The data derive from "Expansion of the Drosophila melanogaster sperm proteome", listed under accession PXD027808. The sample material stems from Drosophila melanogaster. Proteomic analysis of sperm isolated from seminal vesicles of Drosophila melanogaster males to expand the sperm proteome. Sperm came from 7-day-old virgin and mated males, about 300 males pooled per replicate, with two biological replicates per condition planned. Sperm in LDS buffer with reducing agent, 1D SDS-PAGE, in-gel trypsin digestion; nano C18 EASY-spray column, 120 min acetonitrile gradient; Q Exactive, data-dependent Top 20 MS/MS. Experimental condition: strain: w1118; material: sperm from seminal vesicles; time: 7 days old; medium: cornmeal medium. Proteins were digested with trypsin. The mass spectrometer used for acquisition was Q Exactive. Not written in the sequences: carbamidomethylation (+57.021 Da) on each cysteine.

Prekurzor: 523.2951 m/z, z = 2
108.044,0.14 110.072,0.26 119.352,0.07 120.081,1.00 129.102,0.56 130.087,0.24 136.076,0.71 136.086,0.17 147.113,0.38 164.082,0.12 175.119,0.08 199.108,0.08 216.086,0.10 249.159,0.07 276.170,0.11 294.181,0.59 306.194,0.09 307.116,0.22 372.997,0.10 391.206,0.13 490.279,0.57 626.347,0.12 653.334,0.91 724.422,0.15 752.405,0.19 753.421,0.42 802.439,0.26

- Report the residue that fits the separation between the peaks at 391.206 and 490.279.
  The peaks are 99.073 apart, matching valine (V) with residue mass 99.068.

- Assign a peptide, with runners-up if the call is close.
  * (+26.02)-HGIGVYVFK 90%

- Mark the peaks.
  110.072 [imm(H)], 120.081 [imm(F)], 129.102 [y1-H2O], 130.087 [y1-NH3], 136.076 [imm(Y)], 136.086 [a1], 147.113 [y1], 164.082 [b1], 276.170 [y2-H2O], 294.181 [y2], 306.194 [a3], 391.206 [b4], 490.279 [b5], 653.334 [b6], 752.405 [b7]

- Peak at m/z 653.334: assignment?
  m/z 653.334 is b6: the first 6 residues (HGIGVY), charge 1+.

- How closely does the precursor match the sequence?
  A theoretical m/z of 523.2951 puts the error at 0.0 ppm.

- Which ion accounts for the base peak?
  mz=120.081; ion=imm(F); description=the immonium ion of phenylalanine

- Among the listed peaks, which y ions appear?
  y1 and y2.